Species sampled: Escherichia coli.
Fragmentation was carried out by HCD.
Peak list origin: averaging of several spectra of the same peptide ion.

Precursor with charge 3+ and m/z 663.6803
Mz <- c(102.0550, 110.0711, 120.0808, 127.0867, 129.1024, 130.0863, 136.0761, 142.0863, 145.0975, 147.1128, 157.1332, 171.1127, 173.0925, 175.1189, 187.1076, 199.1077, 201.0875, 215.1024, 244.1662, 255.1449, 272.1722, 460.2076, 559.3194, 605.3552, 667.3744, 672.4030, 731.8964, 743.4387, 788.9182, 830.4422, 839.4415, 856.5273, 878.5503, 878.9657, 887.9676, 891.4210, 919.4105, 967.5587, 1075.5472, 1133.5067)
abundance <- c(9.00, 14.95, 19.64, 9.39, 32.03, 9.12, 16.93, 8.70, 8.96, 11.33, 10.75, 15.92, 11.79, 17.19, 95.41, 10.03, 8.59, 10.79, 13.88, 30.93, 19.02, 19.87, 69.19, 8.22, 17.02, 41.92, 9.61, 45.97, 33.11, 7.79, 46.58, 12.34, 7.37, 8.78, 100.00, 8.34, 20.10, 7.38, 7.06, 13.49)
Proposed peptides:
1) DVPTNEGVLGEIALSSLPR and a sodium ion in place of a proton (+21.982 Da), position not fixed by the fragments - confident
Source protein: Glutamate synthase [NADPH] large chain (gltB, P09831) | Residues: 118-136 | Species: Escherichia coli
Fragment assignments: 102.0550 -> immonium E, 171.1127 -> internal-LG, 175.1189 -> y1+, 187.1076 -> a2+, 199.1077 -> internal-PT, 215.1024 -> b2+, 255.1449 -> y2-NH3+, 272.1722 -> y2+, 559.3194 -> y5+, 672.4030 -> y6+, 731.8964 -> y14++, 743.4387 -> y7+, 788.9182 -> y15++, 830.4422 -> y16-H2O++, 839.4415 -> y16++, 856.5273 -> y8+, 878.9657 -> y17-H2O++, 887.9676 -> y17++, 967.5587 -> y9-H2O+, 1133.5067 -> b11+